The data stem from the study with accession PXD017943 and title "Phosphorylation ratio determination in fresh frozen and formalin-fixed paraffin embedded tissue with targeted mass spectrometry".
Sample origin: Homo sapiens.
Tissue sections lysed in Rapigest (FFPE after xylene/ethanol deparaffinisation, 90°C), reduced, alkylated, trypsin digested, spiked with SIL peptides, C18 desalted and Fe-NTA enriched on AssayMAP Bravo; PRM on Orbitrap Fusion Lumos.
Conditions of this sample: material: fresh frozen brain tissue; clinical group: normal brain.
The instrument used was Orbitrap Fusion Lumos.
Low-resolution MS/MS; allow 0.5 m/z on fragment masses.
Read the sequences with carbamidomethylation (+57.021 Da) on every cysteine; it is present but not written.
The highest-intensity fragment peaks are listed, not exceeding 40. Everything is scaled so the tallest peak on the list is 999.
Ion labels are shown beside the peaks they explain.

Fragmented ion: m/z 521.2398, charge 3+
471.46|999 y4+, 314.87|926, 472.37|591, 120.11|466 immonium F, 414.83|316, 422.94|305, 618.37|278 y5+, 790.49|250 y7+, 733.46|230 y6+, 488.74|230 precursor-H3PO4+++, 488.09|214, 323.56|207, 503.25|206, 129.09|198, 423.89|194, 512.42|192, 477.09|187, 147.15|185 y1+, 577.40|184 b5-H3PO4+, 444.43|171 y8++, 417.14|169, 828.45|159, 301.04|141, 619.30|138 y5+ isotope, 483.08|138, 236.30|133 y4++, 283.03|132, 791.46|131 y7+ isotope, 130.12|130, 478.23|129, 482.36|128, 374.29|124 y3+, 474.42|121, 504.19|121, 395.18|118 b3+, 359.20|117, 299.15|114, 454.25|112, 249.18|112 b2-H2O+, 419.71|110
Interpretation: EHQIS(ph)PGDFPNLK, probability 99%
Precursor mass error: +0.1 ppm; Protein: EH domain-containing protein 3 (EHD3, Q9NZN3); Protein positions: 345-357; Protein's organism: Homo sapiens; Observed mass: 1560.698 Da